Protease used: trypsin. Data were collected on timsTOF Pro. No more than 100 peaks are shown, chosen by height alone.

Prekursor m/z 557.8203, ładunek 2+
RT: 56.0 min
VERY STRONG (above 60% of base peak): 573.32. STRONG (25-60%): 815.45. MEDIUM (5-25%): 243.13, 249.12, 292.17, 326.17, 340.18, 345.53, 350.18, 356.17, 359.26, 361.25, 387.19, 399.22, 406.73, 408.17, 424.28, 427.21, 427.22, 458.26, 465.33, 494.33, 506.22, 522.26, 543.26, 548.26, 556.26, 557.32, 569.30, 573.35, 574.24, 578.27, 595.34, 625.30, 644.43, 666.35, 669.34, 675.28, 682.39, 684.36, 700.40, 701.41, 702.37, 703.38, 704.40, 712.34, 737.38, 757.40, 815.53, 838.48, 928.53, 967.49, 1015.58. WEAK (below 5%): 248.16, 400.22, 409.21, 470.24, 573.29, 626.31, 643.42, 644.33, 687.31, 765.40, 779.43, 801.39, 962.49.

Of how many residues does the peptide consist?
It contains 10 residues.

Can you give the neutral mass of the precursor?
The m/z less the proton mass (1.00728), all multiplied by 2, is 1113.626 Da.

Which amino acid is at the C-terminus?
It is lysine (K).

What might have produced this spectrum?
VSLLEPDLTK
Est. probability: 99%

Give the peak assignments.
248.16: y2, 340.18: int. LEP, 361.25: y3, 399.22: y7-H2O^2+, 427.22: int. PDLT, 458.26: y4-H2O, 573.32: y5, 684.36: y6-H2O, 702.37: y6, 815.45: y7, 928.53: y8, 1015.58: y9

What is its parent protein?
Sialic acid-binding Ig-like lectin 5 (LOC106582465, A0A1S3P0N1, Salmo salar), residues 91 to 100.

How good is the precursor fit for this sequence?
theoretical_mz=557.8213; error=-1.9 ppm.

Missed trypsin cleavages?
No, none.